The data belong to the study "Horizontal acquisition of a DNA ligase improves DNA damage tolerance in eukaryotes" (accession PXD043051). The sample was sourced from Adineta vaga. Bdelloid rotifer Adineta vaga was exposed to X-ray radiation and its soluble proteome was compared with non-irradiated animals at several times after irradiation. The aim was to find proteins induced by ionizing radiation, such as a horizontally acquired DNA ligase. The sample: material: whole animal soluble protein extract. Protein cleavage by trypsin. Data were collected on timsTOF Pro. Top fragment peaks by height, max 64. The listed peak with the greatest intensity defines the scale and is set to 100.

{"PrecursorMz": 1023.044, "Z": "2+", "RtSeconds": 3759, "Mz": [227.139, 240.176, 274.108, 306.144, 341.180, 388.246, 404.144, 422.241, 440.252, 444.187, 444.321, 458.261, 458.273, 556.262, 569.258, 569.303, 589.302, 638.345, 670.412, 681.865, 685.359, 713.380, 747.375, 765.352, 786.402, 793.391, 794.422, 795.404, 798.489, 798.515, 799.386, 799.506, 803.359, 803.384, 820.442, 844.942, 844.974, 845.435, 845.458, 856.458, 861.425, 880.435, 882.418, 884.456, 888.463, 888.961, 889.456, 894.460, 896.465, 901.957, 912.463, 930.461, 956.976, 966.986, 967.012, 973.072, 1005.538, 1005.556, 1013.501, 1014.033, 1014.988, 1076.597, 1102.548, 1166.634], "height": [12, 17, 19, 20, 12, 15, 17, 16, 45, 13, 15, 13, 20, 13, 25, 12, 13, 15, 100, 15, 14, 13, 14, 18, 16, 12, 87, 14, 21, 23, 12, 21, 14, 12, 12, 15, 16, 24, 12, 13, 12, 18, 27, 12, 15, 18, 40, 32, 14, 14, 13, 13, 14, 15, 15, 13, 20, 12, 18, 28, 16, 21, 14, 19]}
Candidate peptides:
- LGVSTPEDLGYDKPELALK (0.65)
- IGVSTPEDLGYDKPELALK (0.30)
Assigned peaks for the leading candidate:
| m/z | ion |
|---|---|
| 440.252 | b5-H2O |
| 444.321 | y4 |
| 458.261 | b5 |
| 670.412 | y6 |
| 794.422 | y14^2+ |
| 798.515 | y7 |
| 799.386 | b8 |
| 844.942 | y15^2+ |
| 884.456 | b17-H2O^2+ |
| 888.463 | y16^2+ |
| 888.961 | y16^2+ isotope |
| 894.460 | b9-H2O |
| 912.463 | b9 |
| 1014.033 | parent-H2O^2+ |
| 1076.597 | y9 |